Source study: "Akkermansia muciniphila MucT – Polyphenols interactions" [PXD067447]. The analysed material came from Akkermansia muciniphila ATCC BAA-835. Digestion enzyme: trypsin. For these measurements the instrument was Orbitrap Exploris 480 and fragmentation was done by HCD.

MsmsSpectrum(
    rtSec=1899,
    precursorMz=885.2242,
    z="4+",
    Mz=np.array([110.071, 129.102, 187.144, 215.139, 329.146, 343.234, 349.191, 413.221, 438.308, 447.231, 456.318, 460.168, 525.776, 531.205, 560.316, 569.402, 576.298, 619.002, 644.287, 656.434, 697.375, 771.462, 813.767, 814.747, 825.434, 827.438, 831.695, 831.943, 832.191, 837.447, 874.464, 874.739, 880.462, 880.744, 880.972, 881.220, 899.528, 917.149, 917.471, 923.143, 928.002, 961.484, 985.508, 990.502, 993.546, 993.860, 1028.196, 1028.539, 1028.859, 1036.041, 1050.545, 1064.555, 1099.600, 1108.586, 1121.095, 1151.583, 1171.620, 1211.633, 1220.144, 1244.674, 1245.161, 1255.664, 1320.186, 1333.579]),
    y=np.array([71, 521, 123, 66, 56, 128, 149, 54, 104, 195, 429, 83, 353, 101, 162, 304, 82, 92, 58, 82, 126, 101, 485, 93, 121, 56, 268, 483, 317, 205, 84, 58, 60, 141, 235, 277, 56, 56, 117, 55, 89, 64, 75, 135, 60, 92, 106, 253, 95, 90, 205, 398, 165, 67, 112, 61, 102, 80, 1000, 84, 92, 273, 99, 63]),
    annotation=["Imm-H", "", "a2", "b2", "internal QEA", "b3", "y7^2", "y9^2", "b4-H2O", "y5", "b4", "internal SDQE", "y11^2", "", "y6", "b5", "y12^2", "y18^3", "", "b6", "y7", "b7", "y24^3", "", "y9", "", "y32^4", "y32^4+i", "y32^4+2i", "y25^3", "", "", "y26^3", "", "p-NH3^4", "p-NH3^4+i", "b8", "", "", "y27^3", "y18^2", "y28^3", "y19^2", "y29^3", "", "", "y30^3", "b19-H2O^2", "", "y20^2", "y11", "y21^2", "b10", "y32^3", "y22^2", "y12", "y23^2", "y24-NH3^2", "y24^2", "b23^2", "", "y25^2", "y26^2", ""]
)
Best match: TLKLLSDQEAPTLGTDAYRLTVTPQGAHLASGGR, firm
Formula: C153H253N45O51
Mass error: +2.5 ppm
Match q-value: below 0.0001
From protein: beta-N-acetylhexosaminidase (Amuc_2019, B2UP58)
Position in protein: 55-88
Precursor neutral mass: 3536.868 Da